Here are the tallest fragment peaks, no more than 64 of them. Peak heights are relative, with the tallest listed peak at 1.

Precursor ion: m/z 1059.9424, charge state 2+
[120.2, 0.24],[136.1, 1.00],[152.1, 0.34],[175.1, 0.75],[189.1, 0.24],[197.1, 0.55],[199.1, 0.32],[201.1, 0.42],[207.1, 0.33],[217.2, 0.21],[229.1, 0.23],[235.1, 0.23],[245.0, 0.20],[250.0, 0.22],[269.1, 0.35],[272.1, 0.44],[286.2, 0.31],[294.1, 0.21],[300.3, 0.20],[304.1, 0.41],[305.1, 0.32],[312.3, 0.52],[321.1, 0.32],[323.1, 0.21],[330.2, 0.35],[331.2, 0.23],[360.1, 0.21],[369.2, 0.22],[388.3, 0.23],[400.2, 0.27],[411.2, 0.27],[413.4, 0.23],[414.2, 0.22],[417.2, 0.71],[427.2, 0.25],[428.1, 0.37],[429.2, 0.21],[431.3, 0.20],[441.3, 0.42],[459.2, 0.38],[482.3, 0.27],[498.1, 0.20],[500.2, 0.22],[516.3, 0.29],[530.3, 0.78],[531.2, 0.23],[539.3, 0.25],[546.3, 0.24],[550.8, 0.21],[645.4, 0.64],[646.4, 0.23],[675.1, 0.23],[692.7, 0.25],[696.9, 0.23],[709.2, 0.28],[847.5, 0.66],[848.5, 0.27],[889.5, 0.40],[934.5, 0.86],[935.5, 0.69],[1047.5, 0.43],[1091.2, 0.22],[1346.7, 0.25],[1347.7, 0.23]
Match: [Gln->pyro-Glu]-QLSFSEDS[Phospho]DLSSDDILER
Confidence: good
Runners-up: [Gln->pyro-Glu]-QLSFS[Phospho]EDSDLSSDDILER (speculative)
Too few site-determining ions to place the modification firmly.
Molecular formula: C85H132N21O40P; Calculated mass: 2117.8678 Da; Precursor mass error: +1.2 ppm; Intensity explained: 44%; From protein: [F-actin]-monooxygenase MICAL3 (Mical3, Q8CJ19); Taxon: Mus musculus
Assignments for the first candidate:
120.2,immonium F
175.1,y1
197.1,a2
207.1,b2-H2O
294.1,b3-H2O
304.1,y2
312.3,b3
400.2,y3-NH3
417.2,y3
441.3,b4-H2O
459.2,b4
530.3,y4
531.2,y4 13C
546.3,b5
645.4,y5
646.4,y5 13C
847.5,y7
848.5,y7 13C
934.5,y8
1047.5,y9
1346.7,y12-H3PO4
1347.7,y12-H3PO4 13C

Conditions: Species of origin: Mus musculus. Data were collected on Orbitrap Fusion Lumos. Low-resolution MS/MS; allow 0.5 m/z on fragment masses.